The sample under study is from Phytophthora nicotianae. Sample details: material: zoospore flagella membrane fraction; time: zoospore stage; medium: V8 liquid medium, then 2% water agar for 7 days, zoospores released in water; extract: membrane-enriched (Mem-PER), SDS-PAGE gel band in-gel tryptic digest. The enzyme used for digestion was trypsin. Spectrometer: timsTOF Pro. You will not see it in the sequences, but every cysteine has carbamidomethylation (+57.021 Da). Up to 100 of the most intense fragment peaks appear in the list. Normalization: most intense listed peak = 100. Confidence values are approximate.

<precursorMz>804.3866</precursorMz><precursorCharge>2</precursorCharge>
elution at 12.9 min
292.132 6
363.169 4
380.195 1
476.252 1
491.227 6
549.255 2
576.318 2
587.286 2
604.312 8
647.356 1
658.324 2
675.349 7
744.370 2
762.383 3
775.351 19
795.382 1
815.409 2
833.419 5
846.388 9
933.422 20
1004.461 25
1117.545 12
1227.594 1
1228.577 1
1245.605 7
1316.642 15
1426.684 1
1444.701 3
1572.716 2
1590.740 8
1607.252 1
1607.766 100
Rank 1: YQAQLASAPEGSEEK, 99%
Mods: none
Elemental formula: C68H106N18O27
Calculated monoisotopic mass: 1606.7475 Da
Matched intensity: 95%
Cleavages seen: 9 of 14
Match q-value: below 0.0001
Precursor neutral mass: 1606.759 Da
Stretches of unproven order: P9-E10, G11-K15
Annotation: 549.255 (y5+); 775.351 (y7+ +PE); 846.388 (y8+ +A); 933.422 (y9+ +S); 1004.461 (y10+ +A); 1117.545 (y11+ +L); 1245.605 (y12+ +Q); 1316.642 (y13+ +A); 1444.701 (y14+ +Q); 292.132 (b2+ +YQ); 363.169 (b3+ +A); 491.227 (b4+ +Q); 604.312 (b5+ +L); 675.349 (b6+ +A); 762.383 (b7+ +S); 833.419 (b8+ +A); 1227.594 (y12-H2O+); 1228.577 (y12-NH3+); 1426.684 (y14-H2O+); 587.286 (b5-NH3+); 658.324 (b6-NH3+); 744.370 (b7-H2O+); 815.409 (b8-H2O+); 576.318 (a5+); 647.356 (a6+); 795.382 (precursor-H2O++); 1607.766 (precursor+)